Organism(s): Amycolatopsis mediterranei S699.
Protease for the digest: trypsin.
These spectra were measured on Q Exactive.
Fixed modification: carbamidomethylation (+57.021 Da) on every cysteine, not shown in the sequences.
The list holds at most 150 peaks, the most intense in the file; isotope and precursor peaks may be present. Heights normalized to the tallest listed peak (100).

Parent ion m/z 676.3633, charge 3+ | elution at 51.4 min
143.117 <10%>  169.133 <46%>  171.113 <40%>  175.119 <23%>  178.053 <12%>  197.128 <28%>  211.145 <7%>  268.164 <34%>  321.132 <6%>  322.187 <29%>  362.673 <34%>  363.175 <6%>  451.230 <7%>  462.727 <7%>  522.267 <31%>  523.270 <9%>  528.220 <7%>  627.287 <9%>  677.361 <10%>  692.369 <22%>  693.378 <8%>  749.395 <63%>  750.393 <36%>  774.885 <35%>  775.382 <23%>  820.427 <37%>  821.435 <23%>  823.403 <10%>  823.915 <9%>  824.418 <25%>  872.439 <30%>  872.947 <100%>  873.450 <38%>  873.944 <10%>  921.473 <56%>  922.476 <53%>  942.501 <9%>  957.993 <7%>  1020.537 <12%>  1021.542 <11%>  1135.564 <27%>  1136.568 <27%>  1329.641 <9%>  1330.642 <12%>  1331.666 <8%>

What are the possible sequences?
IGLPVAFGHDVTAGGIAEFR
ID confidence: 99%
Alternatives: none found

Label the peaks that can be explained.
y7+: 749.40
y9+: 921.47
y9+ isotope: 922.48
internal PV-CO: 169.13
b2+: 171.11
y8+: 820.43
y7+ isotope: 750.39
internal GLP: 268.16
y4+: 522.27
y17++: 872.44
y2+: 322.19
internal PV: 197.13
y11+ isotope: 1136.57
y11+: 1135.56
y1+: 175.12
y8+ isotope: 821.44
y6+: 692.37
y13+ isotope: 1330.64
y10+: 1020.54
y10+ isotope: 1021.54
a2+: 143.12
y4+ isotope: 523.27
y13+: 1329.64
y6+ isotope: 693.38
y3+: 451.23
internal LP: 211.15